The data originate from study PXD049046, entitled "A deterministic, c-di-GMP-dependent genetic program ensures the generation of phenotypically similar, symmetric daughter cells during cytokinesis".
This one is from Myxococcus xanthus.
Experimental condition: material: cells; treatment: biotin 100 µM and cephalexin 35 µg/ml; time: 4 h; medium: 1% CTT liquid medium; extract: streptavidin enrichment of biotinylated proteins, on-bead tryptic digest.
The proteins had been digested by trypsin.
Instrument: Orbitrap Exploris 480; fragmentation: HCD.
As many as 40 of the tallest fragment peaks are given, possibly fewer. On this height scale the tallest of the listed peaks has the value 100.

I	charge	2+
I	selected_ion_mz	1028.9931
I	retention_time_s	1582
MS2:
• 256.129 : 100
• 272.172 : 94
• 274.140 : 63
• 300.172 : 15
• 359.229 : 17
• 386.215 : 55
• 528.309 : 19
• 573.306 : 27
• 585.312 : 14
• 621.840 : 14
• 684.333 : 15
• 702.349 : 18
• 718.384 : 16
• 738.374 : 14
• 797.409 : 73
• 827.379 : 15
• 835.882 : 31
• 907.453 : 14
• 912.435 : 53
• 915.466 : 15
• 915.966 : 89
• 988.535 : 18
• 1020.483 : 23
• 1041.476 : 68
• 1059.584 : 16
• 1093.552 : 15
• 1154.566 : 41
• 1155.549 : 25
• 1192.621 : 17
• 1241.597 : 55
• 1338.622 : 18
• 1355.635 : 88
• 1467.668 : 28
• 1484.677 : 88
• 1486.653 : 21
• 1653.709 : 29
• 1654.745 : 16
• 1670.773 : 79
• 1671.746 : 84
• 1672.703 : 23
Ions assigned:
272.172  y2
386.215  y3
797.409  y5
912.435  y6
1041.476  y7
1154.566  y8
1241.597  y9
1355.635  y10
1484.677  y11
1670.773  y12
835.882  y12++
274.140  b3
573.306  b5
702.349  b6
1671.746  b13
1338.622  y10-NH3
1467.668  y11-NH3
1653.709  y12-NH3
256.129  b3-H2O
684.333  b6-H2O
1654.745  b13-NH3
827.379  b13-H2O++
1020.483  p-NH3++
300.172  IW internal
Best match: SSVIWENSLEDGK(bio)NPR [high]
Modifications: biotinylation on K13
Chemical formula: C88H137N25O30S
Cleavages seen: 11 of 15
Precursor neutral mass: 2055.972 Da